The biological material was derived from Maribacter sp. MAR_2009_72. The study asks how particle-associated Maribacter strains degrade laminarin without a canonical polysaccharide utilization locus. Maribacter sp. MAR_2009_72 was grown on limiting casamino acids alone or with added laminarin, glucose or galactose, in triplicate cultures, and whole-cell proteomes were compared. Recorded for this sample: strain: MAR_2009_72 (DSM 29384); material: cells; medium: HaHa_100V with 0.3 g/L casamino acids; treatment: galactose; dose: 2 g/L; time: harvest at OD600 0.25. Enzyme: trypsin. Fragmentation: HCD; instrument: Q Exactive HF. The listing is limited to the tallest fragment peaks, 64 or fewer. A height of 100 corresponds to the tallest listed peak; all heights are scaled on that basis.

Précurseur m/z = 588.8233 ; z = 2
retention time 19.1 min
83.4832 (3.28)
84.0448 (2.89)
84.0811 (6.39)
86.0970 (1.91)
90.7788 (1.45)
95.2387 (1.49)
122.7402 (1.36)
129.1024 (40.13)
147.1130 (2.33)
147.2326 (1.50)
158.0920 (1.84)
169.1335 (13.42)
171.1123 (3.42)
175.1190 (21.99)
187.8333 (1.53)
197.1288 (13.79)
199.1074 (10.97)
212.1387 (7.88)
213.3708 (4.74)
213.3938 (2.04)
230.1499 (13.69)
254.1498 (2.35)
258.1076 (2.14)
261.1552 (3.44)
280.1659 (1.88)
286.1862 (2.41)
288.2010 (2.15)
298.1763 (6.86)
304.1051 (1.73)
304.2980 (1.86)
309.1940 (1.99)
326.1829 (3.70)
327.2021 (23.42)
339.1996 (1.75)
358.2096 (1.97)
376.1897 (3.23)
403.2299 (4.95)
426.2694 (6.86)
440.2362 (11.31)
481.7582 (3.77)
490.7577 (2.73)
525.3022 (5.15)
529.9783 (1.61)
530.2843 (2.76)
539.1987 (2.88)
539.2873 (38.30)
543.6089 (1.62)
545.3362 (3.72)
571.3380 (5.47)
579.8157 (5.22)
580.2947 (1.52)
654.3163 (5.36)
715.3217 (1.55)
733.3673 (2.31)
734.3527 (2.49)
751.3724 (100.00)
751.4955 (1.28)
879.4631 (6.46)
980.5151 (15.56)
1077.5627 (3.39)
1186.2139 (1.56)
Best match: VPTKPYSTQR
Probability: 99%
Modifications: none
Molecular formula: C52H85N15O16
Theoretical neutral mass: 1175.6299 Da
Cleavages seen: 6 of 9
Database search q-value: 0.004
Observed mass: 1175.632 Da
Ion assignments: 175.12 (y1), 654.32 (y5), 751.37 (y6), 376.19 (y6(2+)), 879.46 (y7), 440.24 (y7(2+)), 980.52 (y8), 490.76 (y8(2+)), 1077.56 (y9), 539.29 (y9(2+)), 197.13 (b2), 298.18 (b3), 426.27 (b4), 158.09 (y1-NH3), 733.37 (y6-H2O), 734.35 (y6-NH3), 481.76 (y8-H2O(2+)), 530.28 (y9-H2O(2+)), 280.17 (b3-H2O), 169.13 (a2), 579.82 (precursor-H2O(2+)), 171.11 (int(PT-CO)), 199.11 (int(PT)), 212.14 (int(TK-H2O)), 230.15 (int(TK)), 309.19 (int(PTK-H2O)), 327.20 (int(PTK)), 84.04 (immonium Q-NH3), 84.08 (immonium K-NH3)